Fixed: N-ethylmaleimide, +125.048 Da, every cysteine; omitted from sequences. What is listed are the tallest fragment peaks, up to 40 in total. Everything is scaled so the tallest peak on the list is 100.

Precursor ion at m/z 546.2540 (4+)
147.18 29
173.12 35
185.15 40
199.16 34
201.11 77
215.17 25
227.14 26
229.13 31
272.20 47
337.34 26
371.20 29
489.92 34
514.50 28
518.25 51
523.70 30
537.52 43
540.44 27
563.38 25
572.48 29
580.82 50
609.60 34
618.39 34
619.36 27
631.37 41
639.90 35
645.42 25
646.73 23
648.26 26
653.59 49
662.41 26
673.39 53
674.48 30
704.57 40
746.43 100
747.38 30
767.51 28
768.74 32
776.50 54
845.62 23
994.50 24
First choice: [Acetyl]-GDSKKDDEENYLDLFSHK [90%]
Modified residues: acetylation on the N-terminus | Molecular formula: C94H140N24O36 | Precursor error: +0.3 ppm | Explained intensity: 43% | Bond coverage: 10 of 17 | Source protein: KH domain-containing, RNA-binding, signal transduction-associated protein 1 (KHDRBS1, Q07666) | Residues: 135-152 | Species: Homo sapiens | Observed mass: 2180.987 Da | Residues the ladder does not order: G1-D2, S3-D6, D7-E9, S16-H17
Ions assigned: 147.18 = y1; 371.20 = y3; 518.25 = y4; 631.37 = y5; 746.43 = y6; 215.17 = b2; 673.39 = b6; 337.34 = b6 2+; 523.70 = b9 2+; 580.82 = b10 2+; 662.41 = b11 2+; 776.50 = b13 2+; 767.51 = b13-H2O 2+; 645.42 = a6; 674.48 = b6 iso1; 747.38 = y6 iso1

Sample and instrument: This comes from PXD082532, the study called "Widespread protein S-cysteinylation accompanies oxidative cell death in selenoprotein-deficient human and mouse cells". The study's record names Homo sapiens and Mus musculus. Recorded for this sample: extract: in-gel tryptic digest. Proteins were cut into peptides with trypsin. Fragment spectra were generated by HCD and measured on Orbitrap Fusion Lumos. MS2 resolution: low (0.5 m/z tolerance).